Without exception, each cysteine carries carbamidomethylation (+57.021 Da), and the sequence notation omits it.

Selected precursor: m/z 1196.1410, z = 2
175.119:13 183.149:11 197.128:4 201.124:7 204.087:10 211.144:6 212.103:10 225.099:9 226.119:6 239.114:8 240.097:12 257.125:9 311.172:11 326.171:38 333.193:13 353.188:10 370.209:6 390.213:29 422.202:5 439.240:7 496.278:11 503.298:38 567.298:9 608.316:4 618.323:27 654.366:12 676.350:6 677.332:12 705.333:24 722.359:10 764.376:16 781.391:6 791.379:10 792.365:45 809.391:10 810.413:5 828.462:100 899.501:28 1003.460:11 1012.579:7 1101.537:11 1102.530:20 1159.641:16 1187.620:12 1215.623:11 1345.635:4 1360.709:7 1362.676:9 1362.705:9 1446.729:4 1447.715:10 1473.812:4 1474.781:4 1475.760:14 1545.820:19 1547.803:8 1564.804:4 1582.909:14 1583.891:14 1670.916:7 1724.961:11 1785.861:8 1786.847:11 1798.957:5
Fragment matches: {"y2 +WK": 333.193, "y3 +G": 390.213, "y4 +L": 503.298, "y5 +D": 618.323, "y7 +PI": 828.462, "y8 +A": 899.501, "y9 +L": 1012.579, "y10 +F": 1159.641, "y14": 1582.909, "b2 +QQ": 257.125, "b3 +L": 370.209, "b6 +SQH": 722.359, "b7 +S": 809.391, "b2-H2O": 239.114, "b2-NH3": 240.097, "b3-NH3": 353.188, "b6-NH3": 705.333, "b7-H2O": 791.379, "b7-NH3": 792.365, "b9-NH3": 1003.460, "b10-H2O": 1101.537, "b10-NH3": 1102.530, "b11-NH3": 1215.623, "b11-NH3++": 608.316, "b12-NH3": 1362.676, "b13-H2O": 1474.781, "b13-NH3": 1475.760, "b14-H2O": 1545.820, "a7": 781.391, "precursor-NH3++": 1187.620, "PI-CO internal": 183.149, "LS internal": 201.124, "PI internal": 211.144, "PN internal": 212.103, "HS internal": 225.099, "PNV internal": 311.172, "PID internal": 326.171, "PIDLG internal": 496.278}
Top candidate: QQLSQHSPNVLFLAPIDLGWK
Estimated confidence: 99%
Also possible: none
Elemental formula: C111H171N29O30
Monoisotopic mass: 2390.2747 Da
Source protein: Transforming growth factor-beta-induced protein ig-h3 (A0A3Q0KT37)
Residues: 540-560
Organism: Schistosoma mansoni
Measured neutral mass: 2390.267 Da

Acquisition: organism=Schistosoma mansoni. The study maps the proteins of the esophagus and gut of adult Schistosoma mansoni to find vaccine candidates targeted by protective immunity. Dissected esophageal fragments and male heads were compared by shotgun proteomics with the posterior third of the male body, used as a reference proteome for relative quantification. The sample: material: male head; time: adult, 45 days after mouse infection; sex: male. Protease: trypsin.